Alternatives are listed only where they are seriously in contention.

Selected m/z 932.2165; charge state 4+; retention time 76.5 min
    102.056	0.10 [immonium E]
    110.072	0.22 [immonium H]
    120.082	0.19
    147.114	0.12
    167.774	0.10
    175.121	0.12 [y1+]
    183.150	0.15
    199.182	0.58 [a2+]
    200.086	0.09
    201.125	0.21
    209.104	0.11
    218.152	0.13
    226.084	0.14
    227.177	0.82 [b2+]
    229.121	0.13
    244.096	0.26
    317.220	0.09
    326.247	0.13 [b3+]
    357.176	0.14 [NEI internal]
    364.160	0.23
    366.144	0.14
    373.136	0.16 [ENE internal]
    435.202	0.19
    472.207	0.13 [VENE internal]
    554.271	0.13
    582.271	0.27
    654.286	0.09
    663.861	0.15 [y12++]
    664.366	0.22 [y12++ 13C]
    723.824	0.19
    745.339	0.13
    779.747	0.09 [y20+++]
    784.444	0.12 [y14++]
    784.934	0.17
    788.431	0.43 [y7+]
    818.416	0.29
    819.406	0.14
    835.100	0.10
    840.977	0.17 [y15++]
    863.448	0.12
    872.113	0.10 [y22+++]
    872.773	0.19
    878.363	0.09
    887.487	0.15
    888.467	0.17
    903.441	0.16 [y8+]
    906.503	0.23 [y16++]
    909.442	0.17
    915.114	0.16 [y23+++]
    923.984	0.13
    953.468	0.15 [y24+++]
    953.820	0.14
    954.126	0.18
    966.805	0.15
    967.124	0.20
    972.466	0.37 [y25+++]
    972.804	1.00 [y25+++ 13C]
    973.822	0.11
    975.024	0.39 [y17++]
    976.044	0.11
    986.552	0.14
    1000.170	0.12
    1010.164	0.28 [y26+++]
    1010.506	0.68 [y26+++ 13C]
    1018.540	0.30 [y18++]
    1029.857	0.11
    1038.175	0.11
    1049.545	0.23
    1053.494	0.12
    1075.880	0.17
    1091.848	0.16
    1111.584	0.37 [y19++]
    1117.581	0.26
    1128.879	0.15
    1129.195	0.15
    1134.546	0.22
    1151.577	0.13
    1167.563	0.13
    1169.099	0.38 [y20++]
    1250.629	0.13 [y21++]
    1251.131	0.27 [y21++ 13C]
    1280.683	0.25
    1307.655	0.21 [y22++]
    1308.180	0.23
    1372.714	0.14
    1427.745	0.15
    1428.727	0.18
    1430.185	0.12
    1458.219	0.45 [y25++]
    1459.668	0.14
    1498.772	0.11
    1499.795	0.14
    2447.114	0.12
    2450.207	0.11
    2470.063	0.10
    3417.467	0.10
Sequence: ILVENEIGDENYDWSHMLQIGRPLDGESVIQR
Reliability: confident
Mods: none; Chemical formula: C162H253N45O54S; Calculated mass: 3724.8155 Da; Mass error: +5.7 ppm; Intensity explained: 48%; Cleavages seen: 19 of 31; From protein: Small ribosomal subunit protein mS23 (RSM25, P40496); Protein's organism: Saccharomyces cerevisiae; Order not shown by the fragments: E4-E6, Q19-I20, G21-L24, G26-Q31

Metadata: The specimen is from Saccharomyces cerevisiae. Conditions of this sample: material: mitochondria; genotype: fmp40 deletion; method: Orbitrap Exploris 480, DDA positive mode. Proteins were subjected to digestion with trypsin. Acquired with HCD fragmentation.